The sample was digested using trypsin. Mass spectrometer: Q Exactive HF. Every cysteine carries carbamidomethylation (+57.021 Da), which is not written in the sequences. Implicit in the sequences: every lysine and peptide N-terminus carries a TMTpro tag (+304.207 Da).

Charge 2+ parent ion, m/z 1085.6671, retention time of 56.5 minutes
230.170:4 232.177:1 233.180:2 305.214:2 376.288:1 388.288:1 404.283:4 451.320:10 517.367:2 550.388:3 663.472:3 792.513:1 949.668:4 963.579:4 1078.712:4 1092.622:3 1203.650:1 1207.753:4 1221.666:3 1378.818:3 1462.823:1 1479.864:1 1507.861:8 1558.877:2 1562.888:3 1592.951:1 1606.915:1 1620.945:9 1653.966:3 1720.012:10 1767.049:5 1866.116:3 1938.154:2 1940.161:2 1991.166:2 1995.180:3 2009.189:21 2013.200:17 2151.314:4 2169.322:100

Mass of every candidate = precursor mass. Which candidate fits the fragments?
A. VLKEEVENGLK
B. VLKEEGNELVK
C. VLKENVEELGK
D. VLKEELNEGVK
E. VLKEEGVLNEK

B = VLKEEGNELVK.

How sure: 99%
Peak identities:
| m/z | ion |
|---|---|
| 451.320 | y1 |
| 550.388 | y2 |
| 663.472 | y3 |
| 792.513 | y4 |
| 963.579 | y6 |
| 1092.622 | y7 |
| 1221.666 | y8 |
| 1653.966 | y9 |
| 1767.049 | y10 |
| 404.283 | b1 |
| 517.367 | b2 |
| 949.668 | b3 |
| 1078.712 | b4 |
| 1207.753 | b5 |
| 1378.818 | b7 |
| 1507.861 | b8 |
| 1620.945 | b9 |
| 1720.012 | b10 |
| 1203.650 | y8-18 |
| 376.288 | a1 |
| 1479.864 | a8 |
| 1592.951 | a9 |
| 305.214 | tag ion |